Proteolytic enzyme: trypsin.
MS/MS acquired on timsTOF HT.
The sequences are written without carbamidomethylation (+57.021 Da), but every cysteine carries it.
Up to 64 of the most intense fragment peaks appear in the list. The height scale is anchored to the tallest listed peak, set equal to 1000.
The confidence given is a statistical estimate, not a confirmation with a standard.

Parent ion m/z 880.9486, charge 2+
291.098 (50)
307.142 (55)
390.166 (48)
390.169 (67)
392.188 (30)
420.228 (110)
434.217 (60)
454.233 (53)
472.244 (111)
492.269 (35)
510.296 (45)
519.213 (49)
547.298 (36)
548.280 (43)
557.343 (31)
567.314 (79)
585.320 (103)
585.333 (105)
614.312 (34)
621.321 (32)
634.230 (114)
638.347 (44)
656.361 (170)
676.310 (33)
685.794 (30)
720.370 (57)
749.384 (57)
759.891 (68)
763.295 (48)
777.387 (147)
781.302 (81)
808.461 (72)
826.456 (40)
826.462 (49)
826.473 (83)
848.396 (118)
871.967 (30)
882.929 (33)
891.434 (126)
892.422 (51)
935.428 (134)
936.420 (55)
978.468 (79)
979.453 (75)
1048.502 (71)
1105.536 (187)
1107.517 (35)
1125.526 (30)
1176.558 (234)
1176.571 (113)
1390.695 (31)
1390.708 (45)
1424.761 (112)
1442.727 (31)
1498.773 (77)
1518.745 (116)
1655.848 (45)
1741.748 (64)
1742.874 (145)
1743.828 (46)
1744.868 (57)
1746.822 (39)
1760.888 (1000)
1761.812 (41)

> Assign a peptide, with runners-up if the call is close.
1) LEQTLAGLSDGEIMQR (almost certain)

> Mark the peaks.
ion	m/z
precursor	1760.888
y10	1105.536
b6	656.361
y8	935.428
y7	848.396
y14	1518.745
y11	1176.571
b4	472.244
b5	585.320
b5-H2O	567.314
b8-H2O	808.461
y9	1048.502
y14(2+)	759.891
y3	434.217
b4-H2O	454.233
b8	826.462
b6-H2O	638.347
y4	547.298
y13	1390.695

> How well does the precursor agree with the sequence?
The m/z calculates to 880.9460, so the error is +3.0 ppm.